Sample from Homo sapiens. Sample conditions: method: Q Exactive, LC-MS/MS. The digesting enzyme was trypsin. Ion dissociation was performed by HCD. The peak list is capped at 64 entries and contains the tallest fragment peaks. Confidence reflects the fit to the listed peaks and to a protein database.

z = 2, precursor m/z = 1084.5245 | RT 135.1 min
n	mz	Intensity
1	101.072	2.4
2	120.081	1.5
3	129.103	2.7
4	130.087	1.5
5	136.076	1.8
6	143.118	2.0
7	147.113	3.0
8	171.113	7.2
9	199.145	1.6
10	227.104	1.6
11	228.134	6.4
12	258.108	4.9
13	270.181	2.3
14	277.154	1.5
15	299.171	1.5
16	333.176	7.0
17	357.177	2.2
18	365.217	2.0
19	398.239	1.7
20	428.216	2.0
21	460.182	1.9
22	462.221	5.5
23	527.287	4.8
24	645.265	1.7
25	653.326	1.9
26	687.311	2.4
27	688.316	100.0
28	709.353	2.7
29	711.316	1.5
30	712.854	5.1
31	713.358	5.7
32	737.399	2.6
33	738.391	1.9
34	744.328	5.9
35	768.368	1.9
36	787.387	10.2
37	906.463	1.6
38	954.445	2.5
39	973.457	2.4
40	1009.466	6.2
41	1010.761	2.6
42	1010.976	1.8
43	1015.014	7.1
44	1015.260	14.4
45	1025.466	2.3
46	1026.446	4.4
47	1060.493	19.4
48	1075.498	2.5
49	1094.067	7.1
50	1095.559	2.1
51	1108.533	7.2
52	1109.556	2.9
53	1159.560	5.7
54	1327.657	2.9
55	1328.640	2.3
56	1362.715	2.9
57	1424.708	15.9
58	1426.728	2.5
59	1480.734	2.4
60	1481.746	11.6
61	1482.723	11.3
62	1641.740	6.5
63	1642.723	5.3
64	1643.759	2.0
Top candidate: VAVQEC[Carbamidomethyl]GPPAVSWVPEEGEK 0.99
Modifications: carbamidomethylation on C6
Molecular formula: C95H146N24O32S
Error: +4.1 ppm
Share of listed intensity explained: 74%
Bond coverage: 15 of 19
From protein: Sodium- and chloride-dependent betaine transporter (SLC6A12, P48065)
Organism: Homo sapiens
Neutral mass: 2167.034 Da
Order not shown by the fragments: V1-A2, P9-A10, P15-E16, G18-E19
Explained peaks: y6 (688.316), y9 (1060.493), y13 (1424.708), y14 (1481.746), y7 (787.387), b11 (1108.533), b2 (171.113), y3 (333.176), y15 (1641.740), int(VQ) (228.134), b10 (1009.466), b7 (744.328), y10 (1159.560), y13(2+)+i (713.358), y4 (462.221), y13(2+) (712.854), int(QE) (258.108), b5 (527.287), y1 (147.113), y12 (1327.657), y1-18 (129.103), p-18(2+) (1075.498), b6 (687.311), immonium Q (101.072), b14 (1480.734), y8 (973.457), b3 (270.181), int(VQE) (357.177), int(PPAV) (365.217), int(AVQE) (428.216), a2 (143.118), b4 (398.239), int(PE) (227.104), y1-17 (130.087), int(AVQ) (299.171)